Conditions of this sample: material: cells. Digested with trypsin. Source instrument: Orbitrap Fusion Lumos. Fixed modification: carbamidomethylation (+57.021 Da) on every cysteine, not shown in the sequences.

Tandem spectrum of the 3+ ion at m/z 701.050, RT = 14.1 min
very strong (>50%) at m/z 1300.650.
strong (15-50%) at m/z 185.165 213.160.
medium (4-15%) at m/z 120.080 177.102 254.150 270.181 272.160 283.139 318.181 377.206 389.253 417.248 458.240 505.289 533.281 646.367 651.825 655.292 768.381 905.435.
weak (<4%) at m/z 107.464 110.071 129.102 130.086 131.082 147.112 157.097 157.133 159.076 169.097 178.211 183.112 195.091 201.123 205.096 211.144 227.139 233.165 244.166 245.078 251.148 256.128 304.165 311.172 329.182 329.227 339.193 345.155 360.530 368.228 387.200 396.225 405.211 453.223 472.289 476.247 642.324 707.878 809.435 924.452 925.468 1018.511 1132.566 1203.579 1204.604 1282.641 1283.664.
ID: LVGFISAIPANIHIYDTEK
Estimated confidence: 0.99
Other possibilities: -
Theoretical neutral mass: 2100.1255 Da
Backbone bonds with an ion: 12 of 18
Neutral mass: 2100.128 Da
Fragment matches:
- 147.112: y1
- 377.206: y3
- 655.292: y5
- 768.381: y6
- 905.435: y7
- 453.223: y7++
- 1018.511: y8
- 1132.566: y9
- 1203.579: y10
- 1300.650: y11
- 213.160: b2
- 270.181: b3
- 417.248: b4
- 129.102: y1-H2O
- 130.086: y1-NH3
- 1282.641: y11-H2O
- 642.324: y11-NH3++
- 185.165: a2
- 389.253: a4
- 131.082: internal-SA-CO
- 157.097: internal-VG
- 159.076: internal-SA
- 169.097: internal-PA
- 177.102: internal-GF-CO
- 183.112: internal-IS-H2O
- 201.123: internal-IS
- 205.096: internal-GF
- 211.144: internal-IP
- 251.148: internal-IH
- 254.150: internal-ISA-H2O
- 272.160: internal-ISA
- 283.139: internal-PAN
- 304.165: internal-VGF
- 318.181: internal-GFI
- 396.225: internal-IPAN
- 405.211: internal-GFIS
- 533.281: internal-PANIH
- 646.367: internal-PANIHI
- 110.071: imm. H
- 120.080: imm. F